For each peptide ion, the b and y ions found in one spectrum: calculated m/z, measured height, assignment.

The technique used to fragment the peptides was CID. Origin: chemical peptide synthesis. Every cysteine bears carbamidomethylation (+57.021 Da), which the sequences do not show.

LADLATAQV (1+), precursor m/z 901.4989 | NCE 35
300.155, 32 b(3)
317.182, 9 y(3)
413.239, 30 b(4)
418.230, 72 y(4)
484.277, 159 b(5)
489.267, 44 y(5)
585.324, 273 b(6)
602.351, 46 y(6)
656.361, 741 b(7)
717.378, 34 y(7)
784.420, 999 b(8)
788.415, 3 y(8)

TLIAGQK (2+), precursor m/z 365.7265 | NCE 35
147.113, 15 y(1)
202.119, 4 y(4)++
215.139, 486 b(2)
258.661, 30 y(5)++
275.171, 4 y(2)
315.203, 9 y(6)++
328.223, 134 b(3)
332.193, 91 y(3)
399.260, 55 b(4)
403.230, 258 y(4)
456.282, 6 b(5)
516.314, 999 y(5)
584.340, 7 b(6)
629.398, 5 y(6)

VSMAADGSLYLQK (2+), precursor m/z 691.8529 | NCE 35
275.171, 109 y(2)
318.148, 54 b(3)
376.221, 3 y(6)++
388.255, 346 y(3)
389.185, 225 b(4)
460.222, 138 b(5)
462.245, 17 y(8)++
497.764, 17 y(9)++
533.282, 39 y(10)++
551.319, 767 y(4)
575.249, 265 b(6)
598.803, 741 y(11)++
632.271, 61 b(7)
642.319, 289 y(12)++
664.403, 229 y(5)
719.303, 64 b(8)
751.435, 220 y(6)
808.456, 696 y(7)
832.387, 277 b(9)
923.483, 999 y(8)
994.520, 920 y(9)
995.450, 488 b(10)
1065.557, 466 y(10)
1108.534, 138 b(11)
1196.598, 118 y(11)
1236.593, 252 b(12)
1283.630, 32 y(12)

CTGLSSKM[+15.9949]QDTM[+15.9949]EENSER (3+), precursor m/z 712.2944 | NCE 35
253.122, 1 y(4)++
262.086, 98 b(2)
304.162, 10 y(2)
319.107, 123 b(3)
382.164, 2 y(6)++
391.194, 41 y(3)
432.191, 120 b(4)
441.196, 5 b(8)++
455.682, 32 y(7)++
505.226, 105 b(9)++
505.237, 105 y(4)
506.206, 83 y(8)++
519.223, 41 b(5)
562.739, 79 b(10)++
563.719, 32 y(9)++
606.255, 31 b(6)
613.263, 43 b(11)++
627.749, 15 y(10)++
634.279, 127 y(5)
686.781, 73 b(12)++
701.266, 263 y(11)++
734.350, 34 b(7)
751.302, 43 b(13)++
763.322, 175 y(6)
765.314, 105 y(12)++
808.830, 255 y(13)++
815.823, 49 b(14)++
852.346, 971 y(14)++
872.845, 37 b(15)++
881.386, 18 b(8)
908.888, 161 y(15)++
910.357, 154 y(7)
916.361, 18 b(16)++
937.399, 999 y(16)++
980.882, 10 b(17)++
987.923, 65 y(17)++
1009.444, 21 b(9)
1011.405, 114 y(8)
1124.471, 36 b(10)
1126.432, 51 y(9)
1225.519, 18 b(11)
1254.490, 6 y(10)
1372.554, 2 b(12)
1401.526, 6 y(11)
1529.621, 1 y(12)
1630.639, 1 b(14)

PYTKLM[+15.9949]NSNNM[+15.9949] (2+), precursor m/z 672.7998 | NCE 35
261.123, 312 b(2)
280.096, 354 y(2)
302.179, 42 b(5)++
362.171, 333 b(3)
394.139, 241 y(3)
476.234, 26 b(8)++
481.171, 420 y(4)
490.266, 356 b(4)
492.218, 18 y(8)++
533.255, 76 b(9)++
590.277, 999 b(10)++
595.214, 704 y(5)
603.350, 620 b(5)
624.273, 506 y(10)++
742.249, 429 y(6)
750.385, 983 b(6)
855.333, 505 y(7)
864.428, 640 b(7)
951.460, 443 b(8)
983.428, 339 y(8)
1065.503, 525 b(9)
1084.476, 921 y(9)
1179.546, 441 b(10)
1247.539, 99 y(10)

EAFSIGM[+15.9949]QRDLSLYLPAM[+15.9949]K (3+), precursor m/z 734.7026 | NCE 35
288.165, 5 y(5)++
294.148, 134 y(2)
348.155, 27 b(3)
365.185, 9 y(3)
369.696, 33 y(6)++
426.238, 58 y(7)++
435.187, 104 b(4)
462.238, 838 y(4)
469.754, 34 y(8)++
518.748, 37 b(9)++
526.296, 38 y(9)++
548.271, 79 b(5)
575.322, 429 y(5)
576.261, 228 b(10)++
583.810, 2 y(10)++
605.293, 77 b(6)
632.803, 258 b(11)++
676.319, 247 b(12)++
725.890, 675 y(12)++
738.385, 33 y(6)
752.328, 29 b(7)
799.407, 82 y(13)++
814.393, 440 b(14)++
827.918, 999 y(14)++
851.470, 763 y(7)
870.935, 706 b(15)++
880.387, 80 b(8)
884.460, 291 y(15)++
919.461, 49 b(16)++
927.976, 199 y(16)++
938.502, 379 y(8)
954.980, 27 b(17)++
1028.498, 110 b(18)++
1037.029, 19 y(18)++
1051.586, 47 y(9)
1151.515, 9 b(10)
1166.613, 19 y(10)
1264.599, 36 b(11)
1322.714, 15 y(11)
1351.631, 31 b(12)
1627.778, 7 b(14)
1740.863, 17 b(15)